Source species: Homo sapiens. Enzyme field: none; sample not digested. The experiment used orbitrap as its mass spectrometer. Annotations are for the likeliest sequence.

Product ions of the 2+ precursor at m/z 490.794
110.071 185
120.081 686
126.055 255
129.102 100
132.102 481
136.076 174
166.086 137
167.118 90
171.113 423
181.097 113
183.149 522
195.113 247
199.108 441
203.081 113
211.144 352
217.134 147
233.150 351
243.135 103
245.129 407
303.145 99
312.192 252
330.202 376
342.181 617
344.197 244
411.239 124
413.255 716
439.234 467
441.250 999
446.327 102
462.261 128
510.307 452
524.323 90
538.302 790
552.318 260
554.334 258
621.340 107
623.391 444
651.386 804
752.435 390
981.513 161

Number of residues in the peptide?
9 residues.

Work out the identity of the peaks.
[(441.250, "internal PPFV"), (651.386, "b6"), (538.302, "internal PPPFV"), (120.081, "immonium F"), (342.181, "internal PPF"), (183.149, "a2"), (132.102, "y1"), (439.234, "internal PPPF"), (623.391, "a6"), (752.435, "y7-H2O"), (330.202, "y3"), (211.144, "b2"), (233.150, "y2"), (552.318, "b5"), (312.192, "y3-H2O"), (344.197, "internal PFV"), (524.323, "a5")]

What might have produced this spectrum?
LPPPFVPTL
Conf.: firm

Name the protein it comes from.
Serine/threonine-protein kinase N1 (PKN1, Q16512), residues 887 to 895.